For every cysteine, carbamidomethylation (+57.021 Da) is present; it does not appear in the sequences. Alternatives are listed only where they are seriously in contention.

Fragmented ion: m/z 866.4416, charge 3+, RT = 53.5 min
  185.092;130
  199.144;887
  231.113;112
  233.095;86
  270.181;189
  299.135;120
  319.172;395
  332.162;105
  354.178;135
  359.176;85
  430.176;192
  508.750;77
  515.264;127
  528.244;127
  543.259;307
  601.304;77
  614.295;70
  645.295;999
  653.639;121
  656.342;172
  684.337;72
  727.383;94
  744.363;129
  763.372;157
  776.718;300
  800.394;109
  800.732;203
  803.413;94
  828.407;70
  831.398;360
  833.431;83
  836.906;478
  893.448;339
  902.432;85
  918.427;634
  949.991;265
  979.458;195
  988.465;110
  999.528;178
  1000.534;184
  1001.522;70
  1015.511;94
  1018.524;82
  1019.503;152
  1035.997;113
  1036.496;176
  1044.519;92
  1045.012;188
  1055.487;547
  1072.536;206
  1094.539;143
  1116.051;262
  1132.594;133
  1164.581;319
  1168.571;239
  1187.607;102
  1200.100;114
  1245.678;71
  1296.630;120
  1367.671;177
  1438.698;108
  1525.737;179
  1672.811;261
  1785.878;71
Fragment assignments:
PS internal	185.09
b2	199.14
b3	270.18
PSGG internal	299.14
y3	319.17
GGML internal	359.18
PSGGM internal	430.18
y10^2	528.24
PSGGML internal	543.26
y6	645.30
y13^2	684.34
y7	744.36
y15^2	763.37
y23^3	776.72
y24^3	800.39
y24^3 13C	800.73
y8	831.40
y16^2	836.91
y17^2	893.45
y9	918.43
y18^2	949.99
y19^2	1015.51
y10	1055.49
y21^2	1072.54
y22^2	1116.05
y23^2	1164.58
y11	1168.57
y24^2	1200.10
y12	1296.63
y13	1367.67
y14	1438.70
y15	1525.74
y16	1672.81
y17	1785.88
ID: VVAPSGGMLIFSAAQLHSSVPNDSGR 0.99
Modified residues: none | Elemental formula: C112H181N33O36S | Calculated mass: 2596.3068 Da | Share of listed intensity explained: 72% | Bond coverage: 19 of 25 | Taxon: Frankia alni | Precursor neutral mass: 2596.303 Da

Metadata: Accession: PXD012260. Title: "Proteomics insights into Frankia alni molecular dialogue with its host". Source species: Frankia alni ACN14a. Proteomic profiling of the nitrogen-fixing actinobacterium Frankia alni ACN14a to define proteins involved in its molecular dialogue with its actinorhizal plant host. Experimental condition: strain: ACN14a. The protease here was trypsin. The mass spectrometer was Q Exactive.